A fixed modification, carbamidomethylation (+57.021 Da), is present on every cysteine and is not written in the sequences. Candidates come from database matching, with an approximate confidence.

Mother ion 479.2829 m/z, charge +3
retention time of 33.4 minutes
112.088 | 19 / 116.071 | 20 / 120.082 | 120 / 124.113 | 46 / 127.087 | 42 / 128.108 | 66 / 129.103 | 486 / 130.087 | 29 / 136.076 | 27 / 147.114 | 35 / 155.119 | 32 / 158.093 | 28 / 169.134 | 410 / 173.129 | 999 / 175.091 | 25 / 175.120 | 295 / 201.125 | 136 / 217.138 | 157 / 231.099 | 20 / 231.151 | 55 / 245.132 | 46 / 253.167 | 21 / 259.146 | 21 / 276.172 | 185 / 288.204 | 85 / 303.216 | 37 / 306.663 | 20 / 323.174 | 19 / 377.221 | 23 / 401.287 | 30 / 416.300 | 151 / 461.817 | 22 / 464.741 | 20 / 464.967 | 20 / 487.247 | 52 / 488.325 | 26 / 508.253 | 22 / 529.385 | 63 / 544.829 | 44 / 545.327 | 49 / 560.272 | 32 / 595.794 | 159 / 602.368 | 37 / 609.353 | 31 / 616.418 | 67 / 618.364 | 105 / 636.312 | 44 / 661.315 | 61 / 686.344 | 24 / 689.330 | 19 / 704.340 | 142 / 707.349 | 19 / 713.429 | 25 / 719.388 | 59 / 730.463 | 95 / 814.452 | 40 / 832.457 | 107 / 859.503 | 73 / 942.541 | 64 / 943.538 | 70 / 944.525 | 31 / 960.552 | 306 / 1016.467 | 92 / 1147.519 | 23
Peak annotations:
147.114  y1 +K
303.216  y2 +R
416.300  y3 +L
529.385  y4 +I
616.418  y5 +S
730.463  y6 +N
859.503  y7 +E
960.552  y8 +T
544.829  y9++ +K
618.364  y10++ +F
201.125  b2 +TV
129.103  y1-H2O
130.087  y1-NH3
713.429  y6-NH3
942.541  y8-H2O
609.353  y10-H2O++
173.129  a2
231.099  int. TE
276.172  int. FK
377.221  int. FKT
112.088  imm R-NH3
120.082  imm F
545.327  y9++ isotope
943.538  y8-H2O isotope
Best candidate: TVFKTENSILRK (confidence 0.99)
Chemical formula: C64H110N18O19 | Calculated monoisotopic mass: 1434.8195 Da | Explained intensity: 56% | Bonds covered: 10 of 11 | Protein match: CTP synthase 2 (CTPS2, Q9NRF8) | Residues whose order the peaks leave open: T1-V2

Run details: Organism of origin: Homo sapiens. Peptides were generated by digestion with trypsin. Which fragmentation method? HCD.